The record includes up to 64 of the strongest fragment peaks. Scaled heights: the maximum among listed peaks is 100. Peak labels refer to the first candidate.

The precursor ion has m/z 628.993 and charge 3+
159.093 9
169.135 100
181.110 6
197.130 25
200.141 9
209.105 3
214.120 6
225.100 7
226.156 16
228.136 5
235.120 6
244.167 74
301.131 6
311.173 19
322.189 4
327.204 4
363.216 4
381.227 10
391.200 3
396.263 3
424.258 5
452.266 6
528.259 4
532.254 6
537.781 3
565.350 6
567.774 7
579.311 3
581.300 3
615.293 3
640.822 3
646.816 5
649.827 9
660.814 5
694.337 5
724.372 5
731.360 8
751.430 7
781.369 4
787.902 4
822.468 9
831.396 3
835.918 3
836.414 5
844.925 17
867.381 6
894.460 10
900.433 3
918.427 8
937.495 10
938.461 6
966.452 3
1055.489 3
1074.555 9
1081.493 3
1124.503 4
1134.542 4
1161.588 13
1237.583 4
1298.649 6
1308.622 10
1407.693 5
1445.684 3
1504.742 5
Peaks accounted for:
| m/z | ion |
|---|---|
| 244.167 | y2 +PK |
| 381.227 | y3 +H |
| 452.266 | y4 +A |
| 565.350 | y5 +L |
| 751.430 | y6 +W |
| 822.468 | y7 +A |
| 937.495 | y8 +D |
| 1074.555 | y9 +H |
| 537.781 | y9(2+) |
| 1161.588 | y10 +S |
| 581.300 | y10(2+) |
| 1298.649 | y11 +H |
| 649.827 | y11(2+) |
| 731.360 | y12(2+) +Y |
| 787.902 | y13(2+) +L |
| 844.925 | y14(2+) +N |
| 894.460 | y15(2+) +V |
| 197.130 | b2 +PV |
| 311.173 | b3 +N |
| 424.258 | b4 +L |
| 532.254 | b9(2+) |
| 1134.542 | b10 +A |
| 567.774 | b10(2+) |
| 660.814 | b11(2+) +W |
| 1504.742 | b13 +LA |
| 226.156 | y2-H2O |
| 363.216 | y3-H2O |
| 640.822 | y11-H2O(2+) |
| 835.918 | y14-H2O(2+) |
| 836.414 | y14-NH3(2+) |
| 169.135 | a2 |
| 396.263 | a4 |
| 181.110 | int(AH-CO) |
| 200.141 | int(NL-CO) |
| 209.105 | int(AH) |
| 214.120 | int(VN) |
| 225.100 | int(HS) |
| 228.136 | int(NL) |
| 235.120 | int(HP) |
| 301.131 | int(YH) |
| 322.189 | int(LAH) |
| 327.204 | int(VNL) |
| 391.200 | int(NLY) |
| 528.259 | int(NLYH) |
| 159.093 | imm. W |
Peptide: PVNLYHSHDAWLAHPK
Certainty: almost certain
Mods: none | Molecular formula: C88H125N25O22 | Intensity explained: 85% | Bond coverage: 14 of 15 | Source protein: Egg-specific protein (693022, Q17219) | Location: 493-508 | Protein's organism: Bombyx mori | Neutral mass: 1883.957 Da | Residues whose order the peaks leave open: P15-K16

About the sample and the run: Sample origin: Bombyx mori. The sample: material: whole animal; time: egg, freshly laid (white); stage: egg. The peptides come from proteins digested with trypsin. Acquisition details: instrument Orbitrap Exploris 480, fragmentation HCD.